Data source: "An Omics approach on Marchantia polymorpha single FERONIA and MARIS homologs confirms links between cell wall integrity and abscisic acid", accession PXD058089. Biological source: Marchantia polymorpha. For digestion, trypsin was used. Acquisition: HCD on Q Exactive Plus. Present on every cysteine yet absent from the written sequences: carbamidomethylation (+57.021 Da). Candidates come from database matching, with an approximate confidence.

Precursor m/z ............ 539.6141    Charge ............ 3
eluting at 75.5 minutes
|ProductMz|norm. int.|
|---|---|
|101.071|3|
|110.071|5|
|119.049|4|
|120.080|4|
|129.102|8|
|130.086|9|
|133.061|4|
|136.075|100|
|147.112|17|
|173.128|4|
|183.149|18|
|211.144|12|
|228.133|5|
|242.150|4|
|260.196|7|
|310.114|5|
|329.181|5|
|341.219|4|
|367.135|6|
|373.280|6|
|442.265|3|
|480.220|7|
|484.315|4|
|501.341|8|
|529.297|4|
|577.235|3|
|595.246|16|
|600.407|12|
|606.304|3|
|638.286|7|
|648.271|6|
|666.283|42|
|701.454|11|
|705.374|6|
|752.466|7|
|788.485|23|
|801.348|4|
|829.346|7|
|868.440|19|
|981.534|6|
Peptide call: DGHGIDAYSTVQLIK
Certainty: 0.99
Alternative assignments: none found
Mods: none
Precursor mass error: -0.1 ppm
Share of listed intensity explained: 79%
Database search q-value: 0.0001
Observed mass: 1615.820 Da
Residues the ladder does not order: D1-H3
Peak annotations: 147.112 -> y1; 260.196 -> y2; 373.280 -> y3; 501.341 -> y4; 600.407 -> y5; 701.454 -> y6; 788.485 -> y7; 310.114 -> b3; 367.135 -> b4; 480.220 -> b5; 595.246 -> b6; 666.283 -> b7; 829.346 -> b8; 129.102 -> y1-H2O; 130.086 -> y1-NH3; 484.315 -> y4-NH3; 577.235 -> b6-H2O; 648.271 -> b7-H2O; 638.286 -> a7; 801.348 -> a8; 228.133 -> internal VQ; 242.150 -> internal QL; 329.181 -> internal TVQ; 341.219 -> internal VQL; 442.265 -> internal TVQL; 101.071 -> immonium Q; 110.071 -> immonium H; 136.075 -> immonium Y